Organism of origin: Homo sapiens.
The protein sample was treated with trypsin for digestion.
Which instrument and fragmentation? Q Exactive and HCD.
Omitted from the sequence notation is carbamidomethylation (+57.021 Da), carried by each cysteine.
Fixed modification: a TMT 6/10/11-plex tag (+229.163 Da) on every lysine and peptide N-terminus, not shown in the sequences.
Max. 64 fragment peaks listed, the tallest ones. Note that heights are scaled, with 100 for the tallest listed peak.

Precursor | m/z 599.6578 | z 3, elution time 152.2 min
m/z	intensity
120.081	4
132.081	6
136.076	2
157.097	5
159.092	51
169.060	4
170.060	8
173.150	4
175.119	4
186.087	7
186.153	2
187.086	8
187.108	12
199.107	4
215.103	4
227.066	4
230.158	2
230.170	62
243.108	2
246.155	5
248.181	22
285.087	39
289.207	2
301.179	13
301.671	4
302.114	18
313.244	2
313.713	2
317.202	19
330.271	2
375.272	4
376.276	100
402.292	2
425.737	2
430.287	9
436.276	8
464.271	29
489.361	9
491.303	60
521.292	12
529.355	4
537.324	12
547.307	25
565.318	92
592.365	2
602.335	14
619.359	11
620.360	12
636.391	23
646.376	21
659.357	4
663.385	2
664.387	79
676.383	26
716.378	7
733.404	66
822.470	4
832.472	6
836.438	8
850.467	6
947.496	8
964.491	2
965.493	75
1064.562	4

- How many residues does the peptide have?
  A total of 12 residues.

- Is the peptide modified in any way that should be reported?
  The answer is no.

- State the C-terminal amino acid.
  That is lysine (K).

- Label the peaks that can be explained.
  {"y1 +K": 376.276, "y2 +D": 491.303, "y2^2": 246.155, "y3 +Q": 619.359, "y4 +G": 676.383, "y5 +G": 733.404, "y6 +V": 832.472, "y7 +D": 947.496, "b1 +S": 317.202, "b2 +F": 464.271, "b3 +T": 565.318, "b4 +V": 664.387, "b5 +W": 850.467, "b6 +D": 965.493, "b7 +V": 1064.562, "y3-NH3": 602.335, "y3-H2O^2": 301.179, "y3-NH3^2": 301.671, "y4-NH3": 659.357, "y5-NH3": 716.378, "b3-H2O": 547.307, "b4-H2O": 646.376, "a1": 289.207, "a2": 436.276, "a3": 537.324, "a4": 636.391, "a5": 822.470, "int. VG": 157.097, "int. GQ": 186.087, "int. DV-CO": 187.108, "int. DV": 215.103, "int. GGQ": 243.108, "int. WD": 302.114, "imm(F)": 120.081, "imm(W)": 159.092, "tag ion": 230.170}

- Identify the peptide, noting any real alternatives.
  SFTVWDVGGQDK
Conf.: 99%